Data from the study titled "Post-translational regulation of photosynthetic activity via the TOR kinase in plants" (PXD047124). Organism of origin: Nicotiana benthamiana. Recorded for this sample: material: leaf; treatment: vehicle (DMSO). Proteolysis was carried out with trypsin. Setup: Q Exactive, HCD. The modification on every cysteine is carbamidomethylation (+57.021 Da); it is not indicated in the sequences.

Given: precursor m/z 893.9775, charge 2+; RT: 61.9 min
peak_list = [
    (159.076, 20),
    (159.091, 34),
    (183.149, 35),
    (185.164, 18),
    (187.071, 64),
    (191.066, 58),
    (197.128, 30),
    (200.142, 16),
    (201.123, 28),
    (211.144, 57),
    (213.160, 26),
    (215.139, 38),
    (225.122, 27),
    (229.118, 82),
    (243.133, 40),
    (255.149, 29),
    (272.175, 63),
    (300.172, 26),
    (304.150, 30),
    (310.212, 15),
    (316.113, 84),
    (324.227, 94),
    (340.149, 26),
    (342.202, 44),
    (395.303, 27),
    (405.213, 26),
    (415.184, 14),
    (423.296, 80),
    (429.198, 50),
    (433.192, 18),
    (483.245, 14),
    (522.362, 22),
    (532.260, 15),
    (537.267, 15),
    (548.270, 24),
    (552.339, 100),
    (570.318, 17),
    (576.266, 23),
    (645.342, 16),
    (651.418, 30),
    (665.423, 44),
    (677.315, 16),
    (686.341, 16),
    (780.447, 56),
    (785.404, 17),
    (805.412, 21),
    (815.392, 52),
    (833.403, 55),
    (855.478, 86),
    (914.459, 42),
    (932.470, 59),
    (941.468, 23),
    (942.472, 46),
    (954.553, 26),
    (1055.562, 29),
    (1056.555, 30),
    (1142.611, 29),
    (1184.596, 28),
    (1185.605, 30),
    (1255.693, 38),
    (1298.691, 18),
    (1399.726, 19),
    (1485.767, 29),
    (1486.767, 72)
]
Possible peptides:
- GEELFTGVVPILVELDG, probability 99%
PTMs: none; Monoisotopic mass: 1785.9400 Da; Mass error: +0.2 ppm; Bonds covered: 12 of 16; Measured neutral mass: 1785.940 Da; Specificity: one end was not made by the enzyme; Residues whose order the peaks leave open: G1-E2, G7-V8, P10-I11, D16-G17
Peak labels:
159.076  a2
187.071  b2
191.066  y2
304.150  y3
310.212  int. VPI
316.113  b3
324.227  int. PIL
342.202  int. LVE
405.213  int. FTGV
415.184  y4-H2O
423.296  int. VPIL
429.198  b4
433.192  y4
532.260  y5
548.270  a5
552.339  int. PILVE
576.266  b5
645.342  y6
665.423  int. PILVEL
677.315  b6
805.412  a8
815.392  b8-H2O
833.403  b8
855.478  y8
914.459  b9-H2O
932.470  b9
954.553  y9
1142.611  b11
1255.693  b12